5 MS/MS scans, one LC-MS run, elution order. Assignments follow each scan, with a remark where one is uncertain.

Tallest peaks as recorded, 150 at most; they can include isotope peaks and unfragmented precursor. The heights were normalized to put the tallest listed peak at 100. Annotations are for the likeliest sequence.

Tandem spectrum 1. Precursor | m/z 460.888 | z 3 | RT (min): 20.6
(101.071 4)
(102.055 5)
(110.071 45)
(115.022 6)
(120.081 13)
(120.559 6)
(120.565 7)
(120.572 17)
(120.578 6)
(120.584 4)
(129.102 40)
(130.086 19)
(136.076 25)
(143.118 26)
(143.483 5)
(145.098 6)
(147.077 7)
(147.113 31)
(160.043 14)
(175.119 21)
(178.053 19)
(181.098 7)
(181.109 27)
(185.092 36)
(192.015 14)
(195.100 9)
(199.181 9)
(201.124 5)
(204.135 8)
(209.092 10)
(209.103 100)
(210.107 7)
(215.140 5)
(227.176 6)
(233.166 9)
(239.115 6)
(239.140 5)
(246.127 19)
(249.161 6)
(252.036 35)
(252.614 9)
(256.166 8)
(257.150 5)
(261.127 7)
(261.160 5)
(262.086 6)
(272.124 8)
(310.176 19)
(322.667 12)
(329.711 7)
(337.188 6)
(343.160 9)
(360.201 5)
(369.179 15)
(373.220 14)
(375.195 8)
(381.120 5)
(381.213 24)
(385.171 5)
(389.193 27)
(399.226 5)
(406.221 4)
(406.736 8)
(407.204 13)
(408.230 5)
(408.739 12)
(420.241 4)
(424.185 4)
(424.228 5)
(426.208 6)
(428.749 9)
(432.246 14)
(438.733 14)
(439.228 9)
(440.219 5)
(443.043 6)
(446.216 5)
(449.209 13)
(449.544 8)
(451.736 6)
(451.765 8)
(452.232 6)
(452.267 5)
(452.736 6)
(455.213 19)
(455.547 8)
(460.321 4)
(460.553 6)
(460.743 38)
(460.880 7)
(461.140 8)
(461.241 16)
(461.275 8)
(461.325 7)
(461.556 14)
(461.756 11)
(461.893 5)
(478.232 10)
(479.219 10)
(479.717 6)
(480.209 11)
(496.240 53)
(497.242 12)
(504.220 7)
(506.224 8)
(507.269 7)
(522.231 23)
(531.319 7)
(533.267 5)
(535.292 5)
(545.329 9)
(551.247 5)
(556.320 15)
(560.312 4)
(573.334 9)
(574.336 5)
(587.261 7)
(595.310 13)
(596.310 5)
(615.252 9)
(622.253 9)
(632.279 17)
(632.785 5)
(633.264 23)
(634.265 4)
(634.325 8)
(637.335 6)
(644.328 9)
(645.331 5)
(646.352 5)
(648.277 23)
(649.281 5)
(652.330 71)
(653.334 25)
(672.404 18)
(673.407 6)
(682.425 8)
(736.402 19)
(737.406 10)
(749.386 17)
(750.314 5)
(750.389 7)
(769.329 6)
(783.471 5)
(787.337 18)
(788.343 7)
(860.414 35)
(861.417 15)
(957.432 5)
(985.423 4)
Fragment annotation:
209.10 → b2+
652.33 → y6+
496.24 → y4+
110.07 → Imm-H
129.10 → y1-H2O+
860.41 → y8-NH3+
147.11 → y1+
389.19 → b4-H2O+
181.11 → a2+
136.08 → Imm-Y
653.33 → y6+ 13C
381.21 → y3+
130.09 → y1-NH3+
310.18 → y2+
455.21 → prec-NH3+++
632.28 → b6+
749.39 → y7+
861.42 → y8-NH3+ 13C
369.18 → int(PGVD)
595.31 → y5+
407.20 → b4+
497.24 → y4+ 13C
479.22 → y4-NH3+
478.23 → y4-H2O+
195.10 → b4-H2O++
343.16 → int(GVDA)
439.23 → y8++
252.61 → b5++
615.25 → b6-NH3+
634.33 → y6-H2O+
455.55 → prec-NH3+++ 13C
375.20 → y7++
272.12 → int(GVD)
210.11 → b2+ 13C
504.22 → b5+
750.39 → y7+ 13C
147.08 → y2-NH3++
769.33 → b8-NH3+
385.17 → b8-NH3++
596.31 → y5+ 13C
957.43 → y9-NH3+
101.07 → Imm-Q
424.19 → int(PTD[Dehydrated]Q)
Sequences that fit:
1. HAPTD[Dehydrated]QPGVDAYK, moderate, 70%
2. HAPT[Dehydrated]DQPGVDAYK, very weak, 15%
Protein's organism: Caenorhabditis elegans

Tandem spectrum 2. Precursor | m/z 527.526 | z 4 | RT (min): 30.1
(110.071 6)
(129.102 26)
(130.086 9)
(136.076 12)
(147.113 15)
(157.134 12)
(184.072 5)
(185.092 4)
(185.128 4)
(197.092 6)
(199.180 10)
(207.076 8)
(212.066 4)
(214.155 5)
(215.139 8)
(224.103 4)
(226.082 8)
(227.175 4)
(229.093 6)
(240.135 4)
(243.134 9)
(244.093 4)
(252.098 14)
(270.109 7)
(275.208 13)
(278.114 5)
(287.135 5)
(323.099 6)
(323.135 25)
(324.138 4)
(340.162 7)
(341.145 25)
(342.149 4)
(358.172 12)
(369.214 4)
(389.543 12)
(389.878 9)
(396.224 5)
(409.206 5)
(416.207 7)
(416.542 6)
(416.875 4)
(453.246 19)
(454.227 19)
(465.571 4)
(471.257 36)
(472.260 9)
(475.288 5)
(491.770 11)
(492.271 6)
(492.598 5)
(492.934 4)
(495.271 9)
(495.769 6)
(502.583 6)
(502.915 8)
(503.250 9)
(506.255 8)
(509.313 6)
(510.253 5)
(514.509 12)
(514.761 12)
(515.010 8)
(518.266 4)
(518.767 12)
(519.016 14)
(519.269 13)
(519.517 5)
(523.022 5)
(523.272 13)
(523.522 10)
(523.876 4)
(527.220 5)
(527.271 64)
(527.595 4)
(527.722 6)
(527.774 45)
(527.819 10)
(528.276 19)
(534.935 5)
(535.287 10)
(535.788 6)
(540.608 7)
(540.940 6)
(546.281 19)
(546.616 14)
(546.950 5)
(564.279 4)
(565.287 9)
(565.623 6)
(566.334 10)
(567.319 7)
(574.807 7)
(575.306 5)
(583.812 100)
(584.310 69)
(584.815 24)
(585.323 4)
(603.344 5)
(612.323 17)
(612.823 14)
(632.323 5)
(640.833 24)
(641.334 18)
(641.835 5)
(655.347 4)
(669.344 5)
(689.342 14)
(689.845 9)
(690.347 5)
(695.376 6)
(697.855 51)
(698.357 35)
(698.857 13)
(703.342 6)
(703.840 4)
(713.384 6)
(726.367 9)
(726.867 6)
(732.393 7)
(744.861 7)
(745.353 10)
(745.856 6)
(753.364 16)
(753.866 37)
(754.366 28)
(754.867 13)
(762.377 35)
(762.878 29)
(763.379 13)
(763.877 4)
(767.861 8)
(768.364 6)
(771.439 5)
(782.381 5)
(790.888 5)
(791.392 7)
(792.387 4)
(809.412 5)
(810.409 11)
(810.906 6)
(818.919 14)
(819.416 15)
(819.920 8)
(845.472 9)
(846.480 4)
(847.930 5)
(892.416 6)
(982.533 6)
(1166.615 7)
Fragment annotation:
583.81 → y10++
584.31 → y10++ 13C
697.86 → y12++
753.87 → y13-NH3++
471.26 → b4+
698.36 → y12++ 13C
762.38 → y13++
762.88 → y13++ 13C
754.37 → y13-NH3++ 13C
129.10 → y1-H2O+
341.15 → b3-NH3+
640.83 → y11++
584.82 → y10++ 13C2
546.28 → y14+++
453.25 → b4-H2O+
454.23 → b4-NH3+
641.33 → y11++ 13C
753.36 → y13-H2O++
147.11 → y1+
819.42 → y14++ 13C
546.62 → y14+++ 13C
818.92 → y14++
689.34 → y12-NH3++
763.38 → y13++ 13C2
523.27 → prec-NH3++++
754.87 → y13-NH3++ 13C2
275.21 → y2+
698.86 → y12++ 13C2
157.13 → int(AI-CO)
389.54 → y10+++
358.17 → b3+
491.77 → y8++
535.29 → y9++
199.18 → int(II-CO)
523.52 → prec-NH3++++ 13C
566.33 → b5-H2O+
472.26 → b4+ 13C
130.09 → y1-NH3+
389.88 → y10+++ 13C
689.85 → y12-NH3++ 13C
845.47 → y7+
243.13 → int(IE)
226.08 → int(EN-H2O)
215.14 → int(IE-CO)
819.92 → y14++ 13C2
270.11 → b2-NH3+
574.81 → y10-H2O++
732.39 → y6+
567.32 → b5-NH3+
1166.62 → y10+
340.16 → b3-H2O+
110.07 → Imm-H
982.53 → y8+
695.38 → b6-H2O+
492.27 → y8++ 13C
229.09 → int(NN)
713.38 → b6+
535.79 → y9++ 13C
475.29 → y4+
690.35 → y12-NH3++ 13C2
287.14 → b2+
546.95 → y14+++ 13C2
603.34 → y5+
575.31 → y10-H2O++ 13C
523.02 → prec-H2O++++
641.84 → y11++ 13C2
632.32 → y11-NH3++
809.41 → b7-H2O+
564.28 → int(PSHLE)
342.15 → b3-NH3+ 13C
185.13 → int(AI)
846.48 → y7+ 13C
227.18 → int(II)
244.09 → int(EN)
763.88 → y13++ 13C3
465.57 → y12+++
185.09 → int(PS)
Sequences that fit:
1. [Carbamidomethyl]-QTAIIENNPSHLEQAEKK, very weak, 25%

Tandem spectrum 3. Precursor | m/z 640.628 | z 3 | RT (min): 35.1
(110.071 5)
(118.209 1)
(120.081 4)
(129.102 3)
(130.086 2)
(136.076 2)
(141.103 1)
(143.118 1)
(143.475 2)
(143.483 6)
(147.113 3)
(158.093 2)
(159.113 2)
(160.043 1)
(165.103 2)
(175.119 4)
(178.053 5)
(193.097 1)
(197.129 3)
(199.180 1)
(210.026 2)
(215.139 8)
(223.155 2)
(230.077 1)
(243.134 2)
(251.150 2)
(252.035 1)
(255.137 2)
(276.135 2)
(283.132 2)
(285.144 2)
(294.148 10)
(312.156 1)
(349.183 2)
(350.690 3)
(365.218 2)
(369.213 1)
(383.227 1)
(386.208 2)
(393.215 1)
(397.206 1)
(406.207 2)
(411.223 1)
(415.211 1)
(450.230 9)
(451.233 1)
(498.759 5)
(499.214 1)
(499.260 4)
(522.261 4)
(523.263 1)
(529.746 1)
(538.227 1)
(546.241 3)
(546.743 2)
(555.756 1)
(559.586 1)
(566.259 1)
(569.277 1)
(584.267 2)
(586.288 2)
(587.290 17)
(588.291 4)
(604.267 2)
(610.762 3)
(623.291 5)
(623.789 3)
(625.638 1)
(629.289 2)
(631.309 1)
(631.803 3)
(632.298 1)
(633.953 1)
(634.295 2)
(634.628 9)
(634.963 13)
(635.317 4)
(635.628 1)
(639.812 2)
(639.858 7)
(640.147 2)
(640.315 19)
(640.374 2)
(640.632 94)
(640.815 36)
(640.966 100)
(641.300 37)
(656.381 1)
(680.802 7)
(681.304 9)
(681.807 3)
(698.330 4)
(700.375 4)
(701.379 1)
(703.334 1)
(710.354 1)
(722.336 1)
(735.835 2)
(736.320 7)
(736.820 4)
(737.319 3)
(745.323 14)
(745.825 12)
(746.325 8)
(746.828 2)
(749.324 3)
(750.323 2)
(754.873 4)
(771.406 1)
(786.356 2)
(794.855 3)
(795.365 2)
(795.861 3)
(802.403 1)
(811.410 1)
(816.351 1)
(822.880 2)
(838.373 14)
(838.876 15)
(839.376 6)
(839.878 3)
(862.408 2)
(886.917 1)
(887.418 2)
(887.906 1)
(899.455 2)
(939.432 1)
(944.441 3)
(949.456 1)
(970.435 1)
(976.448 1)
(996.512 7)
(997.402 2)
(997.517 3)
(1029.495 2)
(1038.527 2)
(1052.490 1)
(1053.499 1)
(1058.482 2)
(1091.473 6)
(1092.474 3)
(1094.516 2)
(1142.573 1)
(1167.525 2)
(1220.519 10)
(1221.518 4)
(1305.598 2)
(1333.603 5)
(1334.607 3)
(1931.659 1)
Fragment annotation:
640.97 → prec+++ 13C
640.63 → prec+++
641.30 → prec+++ 13C2
587.29 → y5+
634.96 → prec-NH3+++
1220.52 → b10+
294.15 → y5++
634.63 → prec-H2O+++
450.23 → y4+
215.14 → int(EI-CO)
1091.47 → b9+
110.07 → Imm-H
1333.60 → b11+
1221.52 → b10+ 13C
120.08 → Imm-F
700.38 → y6+
175.12 → y1+
588.29 → y5+ 13C
749.32 → b6+
1334.61 → b11+ 13C
1092.47 → b9+ 13C
610.76 → b10++
350.69 → y6++
546.24 → b9++
944.44 → y8+
735.84 → b12++
349.18 → y3+
546.74 → b9++ 13C
862.41 → b7+
586.29 → y10++
285.14 → y5-H2O++
406.21 → y7-H2O++
243.13 → int(EI)
251.15 → int(IH)
223.16 → int(IH-CO)
750.32 → b6+ 13C
887.42 → y15++ 13C
1058.48 → y9+
276.14 → b2+
1305.60 → a11+
786.36 → b13++
634.30 → b5+
158.09 → y1-NH3+
822.88 → y14++
976.45 → b8+
811.41 → y7-H2O+
451.23 → y4+ 13C
230.08 → int(ND)
569.28 → y5-H2O+
701.38 → y6+ 13C
529.75 → y9++
886.92 → y15++
415.21 → y7++
Sequences that fit:
1. FQSRDDINDEIHTSSR, strong, 90%
Modifications: none | Chemical formula: C78H122N26O31 | Protein's organism: Caenorhabditis elegans

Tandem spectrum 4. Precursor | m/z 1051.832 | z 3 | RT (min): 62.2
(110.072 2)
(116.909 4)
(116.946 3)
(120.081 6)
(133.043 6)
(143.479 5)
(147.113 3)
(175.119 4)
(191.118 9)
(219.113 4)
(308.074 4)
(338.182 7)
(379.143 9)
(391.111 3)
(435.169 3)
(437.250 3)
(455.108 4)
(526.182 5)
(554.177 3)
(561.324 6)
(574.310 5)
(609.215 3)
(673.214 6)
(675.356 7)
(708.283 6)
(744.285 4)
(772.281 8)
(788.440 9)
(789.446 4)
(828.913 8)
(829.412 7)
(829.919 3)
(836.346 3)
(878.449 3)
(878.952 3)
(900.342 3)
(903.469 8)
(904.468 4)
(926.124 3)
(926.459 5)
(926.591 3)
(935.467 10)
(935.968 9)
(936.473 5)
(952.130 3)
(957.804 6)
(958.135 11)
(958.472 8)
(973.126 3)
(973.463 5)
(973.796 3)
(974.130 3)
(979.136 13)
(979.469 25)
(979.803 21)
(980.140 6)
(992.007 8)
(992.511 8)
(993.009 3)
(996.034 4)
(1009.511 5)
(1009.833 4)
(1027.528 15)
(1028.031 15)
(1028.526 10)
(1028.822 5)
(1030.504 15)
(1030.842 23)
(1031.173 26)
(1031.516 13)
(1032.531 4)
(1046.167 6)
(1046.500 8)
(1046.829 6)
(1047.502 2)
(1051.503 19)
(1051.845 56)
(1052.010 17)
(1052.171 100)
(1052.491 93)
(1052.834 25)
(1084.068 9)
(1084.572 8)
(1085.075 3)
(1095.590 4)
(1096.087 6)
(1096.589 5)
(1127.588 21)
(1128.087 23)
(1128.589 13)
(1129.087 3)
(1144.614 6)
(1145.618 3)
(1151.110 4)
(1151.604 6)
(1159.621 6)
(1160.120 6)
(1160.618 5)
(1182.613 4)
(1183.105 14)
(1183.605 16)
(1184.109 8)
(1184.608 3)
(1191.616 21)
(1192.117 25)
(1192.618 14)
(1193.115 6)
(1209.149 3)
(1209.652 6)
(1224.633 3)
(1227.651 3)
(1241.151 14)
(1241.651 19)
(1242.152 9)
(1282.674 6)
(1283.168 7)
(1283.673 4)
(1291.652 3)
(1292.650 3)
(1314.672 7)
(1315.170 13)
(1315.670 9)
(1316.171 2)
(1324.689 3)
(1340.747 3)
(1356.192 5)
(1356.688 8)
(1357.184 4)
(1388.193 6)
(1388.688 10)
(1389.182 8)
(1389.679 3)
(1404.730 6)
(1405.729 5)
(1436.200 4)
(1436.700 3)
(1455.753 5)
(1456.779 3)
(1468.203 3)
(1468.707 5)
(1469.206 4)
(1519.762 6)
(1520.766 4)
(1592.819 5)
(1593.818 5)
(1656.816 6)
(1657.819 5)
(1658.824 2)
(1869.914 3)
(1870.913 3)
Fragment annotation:
1052.17 → prec+++ 13C
1051.85 → prec+++
1031.17 → prec-CH4SO+++ 13C2
979.47 → y24+++ 13C
1192.12 → y20++ 13C
1030.84 → prec-CH4SO+++ 13C
1128.09 → y19++ 13C
1127.59 → y19++
979.80 → y24+++ 13C2
1191.62 → y20++
1241.65 → y21++ 13C
1183.61 → y20-NH3++ 13C
1027.53 → y17++
1030.50 → prec-CH4SO+++
1028.03 → y17++ 13C
1183.11 → y20-NH3++
1192.62 → y20++ 13C2
1241.15 → y21++
1031.52 → prec-CH4SO+++ 13C3
1128.59 → y19++ 13C2
979.14 → y24+++
935.47 → y15++
1388.69 → y23++ 13C
1028.53 → y17++ 13C2
1242.15 → y21++ 13C2
935.97 → y15++ 13C
788.44 → y6+
1084.07 → y18++
379.14 → b3+
191.12 → a2+
992.01 → y16++
1084.57 → y18++ 13C
992.51 → y16++ 13C
903.47 → y7+
772.28 → b6+
828.91 → y13++
1356.69 → y23-CH4SO++ 13C
1046.50 → prec-NH3+++ 13C
1184.11 → y20-NH3++ 13C2
1389.18 → y23++ 13C2
675.36 → y5+
829.41 → y13++ 13C
338.18 → y2+
980.14 → y24+++ 13C3
1046.83 → prec-NH3+++ 13C2
1519.76 → y12+
1096.09 → y19-CH4SO++ 13C
1144.61 → y9+
120.08 → Imm-F
1404.73 → y11+
1656.82 → y13+
1193.12 → y20++ 13C3
1046.17 → prec-NH3+++
133.04 → Imm-C(cam)
1159.62 → y20-CH4SO++
1388.19 → y23++
673.21 → b5+
1160.12 → y20-CH4SO++ 13C
1209.65 → y21-CH4SO++ 13C
1468.71 → y24++ 13C
936.47 → y15++ 13C2
1592.82 → y13-CH4SO+
574.31 → y4+
1657.82 → y13+ 13C
1096.59 → y19-CH4SO++ 13C2
1160.62 → y20-CH4SO++ 13C2
1593.82 → y13-CH4SO+ 13C
1455.75 → y12-CH4SO+
1356.19 → y23-CH4SO++
1405.73 → y11+ 13C
1095.59 → y19-CH4SO++
175.12 → y1+
904.47 → y7+ 13C
219.11 → b2+
1520.77 → y12+ 13C
455.11 → int(C[Carbamidomethyl]MM[Dioxidation])
789.45 → y6+ 13C
1357.18 → y23-CH4SO++ 13C2
744.29 → a6+
1182.61 → y20-H2O++
1469.21 → y24++ 13C2
1436.20 → y24-CH4SO++
900.34 → b7+
1145.62 → y9+ 13C
1227.65 → y10-CH4SO+
437.25 → y3+
1129.09 → y19++ 13C3
1468.20 → y24++
1085.08 → y18++ 13C2
1292.65 → y10+ 13C
554.18 → int(C[Carbamidomethyl]MM[Dioxidation]V)
1389.68 → y23++ 13C3
1291.65 → y10+
993.01 → y16++ 13C2
1436.70 → y24-CH4SO++ 13C
878.45 → y14++
1184.61 → y20-NH3++ 13C3
878.95 → y14++ 13C
1870.91 → y15+ 13C
1869.91 → y15+
829.92 → y13++ 13C2
1209.15 → y21-CH4SO++
1658.82 → y13+ 13C2
110.07 → Imm-H
Sequences that fit:
1. AFC[Carbamidomethyl]MM[Dioxidation]VQSLAINVHDLM[Oxidation]LQDITHVYR, weak, 60%
2. AFC[Carbamidomethyl]M[Dioxidation]MVQSLAINVHDLM[Oxidation]LQDITHVYR, very weak, 30%
Protein's organism: Caenorhabditis elegans

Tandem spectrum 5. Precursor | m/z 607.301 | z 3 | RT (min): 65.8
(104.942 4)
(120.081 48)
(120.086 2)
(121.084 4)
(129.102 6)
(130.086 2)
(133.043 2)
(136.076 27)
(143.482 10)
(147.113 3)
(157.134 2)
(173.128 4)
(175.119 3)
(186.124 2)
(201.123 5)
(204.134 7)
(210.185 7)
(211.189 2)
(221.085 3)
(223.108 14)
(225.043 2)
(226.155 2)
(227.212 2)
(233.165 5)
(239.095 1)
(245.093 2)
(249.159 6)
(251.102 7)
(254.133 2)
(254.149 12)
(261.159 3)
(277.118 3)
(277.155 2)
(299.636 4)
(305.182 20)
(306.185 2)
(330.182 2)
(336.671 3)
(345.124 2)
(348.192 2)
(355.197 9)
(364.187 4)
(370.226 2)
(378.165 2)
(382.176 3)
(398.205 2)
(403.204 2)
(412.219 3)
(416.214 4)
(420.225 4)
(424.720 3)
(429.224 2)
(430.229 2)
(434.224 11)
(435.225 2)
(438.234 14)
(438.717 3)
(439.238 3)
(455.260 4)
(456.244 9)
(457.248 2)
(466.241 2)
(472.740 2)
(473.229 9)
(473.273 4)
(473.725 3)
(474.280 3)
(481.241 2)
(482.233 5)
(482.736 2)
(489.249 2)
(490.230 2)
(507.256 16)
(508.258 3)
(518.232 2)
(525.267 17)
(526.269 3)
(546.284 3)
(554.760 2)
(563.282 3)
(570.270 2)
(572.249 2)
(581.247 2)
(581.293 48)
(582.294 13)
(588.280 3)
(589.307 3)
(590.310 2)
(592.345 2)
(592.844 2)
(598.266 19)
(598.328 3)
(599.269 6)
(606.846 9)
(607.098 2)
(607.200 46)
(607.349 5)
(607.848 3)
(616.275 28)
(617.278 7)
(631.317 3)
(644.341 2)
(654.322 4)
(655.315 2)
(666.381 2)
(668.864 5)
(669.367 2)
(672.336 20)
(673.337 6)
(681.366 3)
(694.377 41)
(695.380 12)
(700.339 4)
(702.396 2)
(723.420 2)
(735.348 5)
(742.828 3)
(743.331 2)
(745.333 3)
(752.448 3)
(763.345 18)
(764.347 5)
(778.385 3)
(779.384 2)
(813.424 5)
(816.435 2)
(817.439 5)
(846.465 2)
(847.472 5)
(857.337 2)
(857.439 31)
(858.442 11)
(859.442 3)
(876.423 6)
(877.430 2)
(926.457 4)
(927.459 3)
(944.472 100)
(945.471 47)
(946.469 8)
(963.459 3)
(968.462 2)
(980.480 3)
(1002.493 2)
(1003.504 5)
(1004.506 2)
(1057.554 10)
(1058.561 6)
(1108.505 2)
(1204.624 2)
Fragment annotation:
944.47 → y8+
120.08 → Imm-F
581.29 → y5+
945.47 → y8+ 13C
694.38 → y6+
857.44 → y7+
616.28 → b5+
136.08 → Imm-Y
305.18 → y3+
598.27 → b5-H2O+
763.35 → b6+
438.23 → b4-H2O+
223.11 → int(SY-CO)
582.29 → y5+ 13C
695.38 → y6+ 13C
254.15 → b2+
434.22 → y4+
858.44 → y7+ 13C
1057.55 → y9+
456.24 → b4+
355.20 → b3+
946.47 → y8+ 13C2
251.10 → int(SY)
617.28 → b5+ 13C
204.13 → y2+
876.42 → b7+
129.10 → y1-H2O+
249.16 → int(YI-CO)
599.27 → b5-H2O+ 13C
1058.56 → y9+ 13C
735.35 → a6+
201.12 → int(IS)
233.17 → int(FI-CO)
764.35 → b6+ 13C
926.46 → y8-H2O+
416.21 → y4-H2O+
121.08 → Imm-F 13C
364.19 → int(ISY)
173.13 → int(IS-CO)
588.28 → a5+
963.46 → b8+
277.12 → int(FE)
261.16 → int(FI)
147.11 → y1+
439.24 → b4-H2O+ 13C
563.28 → y5-H2O+
745.33 → b6-H2O+
927.46 → y8-H2O+ 13C
859.44 → y7+ 13C2
877.43 → b7+ 13C
306.19 → y3+ 13C
133.04 → Imm-C(cam)
186.12 → y2-H2O+
226.16 → a2+
130.09 → y1-NH3+
429.22 → y7++
1108.51 → b9-H2O+
277.16 → int(YI)
472.74 → y8++
378.17 → int(FET)
435.23 → y4+ 13C
457.25 → b4+ 13C
348.19 → int(FIS)
1204.62 → y10+
330.18 → int(FIS-H2O)
Sequences that fit:
1. [Delta:H(2)C(2)]-INTTC[Carbamidomethyl]FISYIFETGK, strong, 90%
Modifications: an acetaldehyde adduct on the N-terminus and carbamidomethylation on C5 | Protein's organism: Caenorhabditis elegans

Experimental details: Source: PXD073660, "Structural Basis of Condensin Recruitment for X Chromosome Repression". Sample from Caenorhabditis elegans. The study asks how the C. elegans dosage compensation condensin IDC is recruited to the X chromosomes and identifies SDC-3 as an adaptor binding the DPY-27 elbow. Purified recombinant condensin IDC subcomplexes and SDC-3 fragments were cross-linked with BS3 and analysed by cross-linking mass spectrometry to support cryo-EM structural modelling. Conditions of this sample: treatment: BS3 cross-linking; dose: 0.5 mM BS3; extract: in-gel trypsin digest of cross-linked bands. The proteins underwent trypsin digestion. The instrument used was Orbitrap Ascend.